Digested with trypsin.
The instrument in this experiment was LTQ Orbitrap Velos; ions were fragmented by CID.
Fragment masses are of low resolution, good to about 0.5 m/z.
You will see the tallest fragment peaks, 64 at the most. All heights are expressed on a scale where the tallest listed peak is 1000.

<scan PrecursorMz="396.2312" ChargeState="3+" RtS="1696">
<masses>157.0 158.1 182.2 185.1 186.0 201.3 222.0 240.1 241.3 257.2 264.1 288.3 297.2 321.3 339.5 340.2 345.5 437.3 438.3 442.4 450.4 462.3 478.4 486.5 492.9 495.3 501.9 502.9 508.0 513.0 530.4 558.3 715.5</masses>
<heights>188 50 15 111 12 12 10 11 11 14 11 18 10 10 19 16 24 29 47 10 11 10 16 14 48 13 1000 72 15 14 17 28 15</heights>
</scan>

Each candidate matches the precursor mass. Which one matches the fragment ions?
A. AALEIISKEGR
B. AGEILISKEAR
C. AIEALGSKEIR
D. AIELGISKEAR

C. Looking at matched b and y ions, we get 4 for A, 2 for B, 7 for C and 5 for D.

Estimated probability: 0.99
Ions assigned: 157.0 -> a2 or y1-H2O | 185.1 -> b2 | 345.5 -> y6++ | 437.3 -> y8++ | 492.9 -> y9-H2O++ | 501.9 -> y9++ | 558.3 -> y10++